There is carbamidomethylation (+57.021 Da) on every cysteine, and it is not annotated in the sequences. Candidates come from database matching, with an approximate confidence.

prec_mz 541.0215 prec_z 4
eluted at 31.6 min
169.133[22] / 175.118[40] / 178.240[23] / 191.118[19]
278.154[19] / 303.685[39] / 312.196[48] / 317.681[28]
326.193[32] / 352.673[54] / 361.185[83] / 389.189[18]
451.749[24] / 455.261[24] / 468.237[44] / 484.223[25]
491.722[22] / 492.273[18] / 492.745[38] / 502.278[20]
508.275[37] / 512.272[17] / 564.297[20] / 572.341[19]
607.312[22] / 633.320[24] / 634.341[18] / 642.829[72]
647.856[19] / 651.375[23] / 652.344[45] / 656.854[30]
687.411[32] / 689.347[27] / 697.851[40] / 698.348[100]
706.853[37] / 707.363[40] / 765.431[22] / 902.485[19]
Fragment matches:
698.348	y(12)-NH3^2+
642.829	y(11)^2+
652.344	y(5)
697.851	y(12)-H2O^2+
706.853	y(12)^2+
326.193	b(6)-H3PO4^2+
455.261	b(4)-H3PO4
451.749	y(7)^2+
651.375	b(6)-H3PO4
607.312	y(10)^2+
765.431	y(6)
278.154	y(2)
902.485	y(7)
389.189	y(3)-NH3
Candidate sequences:
  KKDT(ph)PVQASSHHLFVQMK (confidence 90%)
Explained intensity: 38%
Cleavages seen: 7 of 17
Stretches of unproven order: K1-V6, S9-H11, F14-Q16, M17-K18

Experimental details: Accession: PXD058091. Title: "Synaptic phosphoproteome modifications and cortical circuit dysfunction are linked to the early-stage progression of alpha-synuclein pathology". Origin (species): Mus musculus. Sample details: strain: C57; material: sensorimotor cortex homogenate; treatment: alpha-synuclein preformed fibrils; time: 3 months post-injection; extract: phosphopeptide enrichment (PolyMAC). Cleaved with trypsin. For these measurements the instrument was Orbitrap Fusion Lumos and fragmentation was done by HCD.